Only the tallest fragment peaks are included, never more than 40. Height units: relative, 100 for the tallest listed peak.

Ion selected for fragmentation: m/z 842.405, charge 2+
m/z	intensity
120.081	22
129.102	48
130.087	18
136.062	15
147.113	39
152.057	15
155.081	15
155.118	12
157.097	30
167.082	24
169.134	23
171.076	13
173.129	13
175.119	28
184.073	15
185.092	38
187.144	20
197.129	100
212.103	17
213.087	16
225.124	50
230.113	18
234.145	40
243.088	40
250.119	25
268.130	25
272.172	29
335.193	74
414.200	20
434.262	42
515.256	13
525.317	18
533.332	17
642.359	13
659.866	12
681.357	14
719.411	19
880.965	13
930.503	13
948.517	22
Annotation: 129.102: y1-H2O | 130.087: y1-NH3 | 147.113: y1 | 225.124: b2-H3PO4 | 234.145: y2 | 335.193: y3 | 414.200: int. PSTQ | 434.262: y4 | 533.332: y5 | 681.357: y12++ | 719.411: y6 | 930.503: y8-H2O | 948.517: y8
Ranking:
1. (ac)-S(ph)LPSTQTQWVVTSK: 75%
2. (ac)-SLPST(ph)QTQWVVTSK: 10%
3. (ac)-SLPS(ph)TQTQWVVTSK: 5%
4. (ac)-SLPSTQT(ph)QWVVTSK: 5%
Positional isomers that this scan does not fully resolve.

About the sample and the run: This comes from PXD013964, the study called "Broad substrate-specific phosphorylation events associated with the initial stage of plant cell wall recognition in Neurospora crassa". This one is from Neurospora crassa. Experimental condition: strain: FGSC 2489; genotype: wild type; medium: Vogel's salts, pre-grown on 2% sucrose; treatment: D-galacturonic acid + L-rhamnose; dose: 1 mM each; time: 2 minute; extract: IMAC phosphopeptide enrichment. Digestion enzyme: trypsin. Spectra were acquired on Q Exactive.